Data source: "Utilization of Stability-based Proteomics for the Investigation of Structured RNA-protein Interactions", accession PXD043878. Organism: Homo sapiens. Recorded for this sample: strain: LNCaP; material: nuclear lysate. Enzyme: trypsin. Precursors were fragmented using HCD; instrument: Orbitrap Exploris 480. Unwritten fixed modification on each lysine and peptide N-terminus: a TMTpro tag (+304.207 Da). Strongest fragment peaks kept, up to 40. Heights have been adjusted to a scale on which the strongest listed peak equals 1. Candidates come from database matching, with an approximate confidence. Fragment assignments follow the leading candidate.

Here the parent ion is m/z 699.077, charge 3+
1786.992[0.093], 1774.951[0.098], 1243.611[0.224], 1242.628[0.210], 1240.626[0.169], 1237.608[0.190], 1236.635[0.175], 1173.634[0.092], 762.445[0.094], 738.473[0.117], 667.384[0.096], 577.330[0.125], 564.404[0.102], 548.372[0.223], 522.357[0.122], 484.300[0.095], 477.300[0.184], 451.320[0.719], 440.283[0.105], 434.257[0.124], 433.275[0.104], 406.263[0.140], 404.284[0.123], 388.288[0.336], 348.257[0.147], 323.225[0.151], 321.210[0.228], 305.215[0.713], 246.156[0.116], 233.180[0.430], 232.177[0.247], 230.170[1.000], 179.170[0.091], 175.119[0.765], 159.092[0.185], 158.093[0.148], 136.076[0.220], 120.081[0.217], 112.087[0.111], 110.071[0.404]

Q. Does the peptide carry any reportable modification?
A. Negative.

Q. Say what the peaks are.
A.
| m/z | ion |
|---|---|
| 451.320 | y1 |
| 564.404 | y2 |
| 738.473 | y4 |
| 434.257 | y5^2 |
| 406.263 | b1 |
| 477.300 | b3^2 |
| 1240.626 | y8-NH3 |
| 120.081 | F immonium |
| 305.215 | intact tag |

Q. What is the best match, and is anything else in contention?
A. TKDFQESSIK
Estimated probability: 0.99

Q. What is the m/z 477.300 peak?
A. m/z 477.300: b3^2, the first 3 residues (TKD), charge 2+.

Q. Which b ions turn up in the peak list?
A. b1 and b3.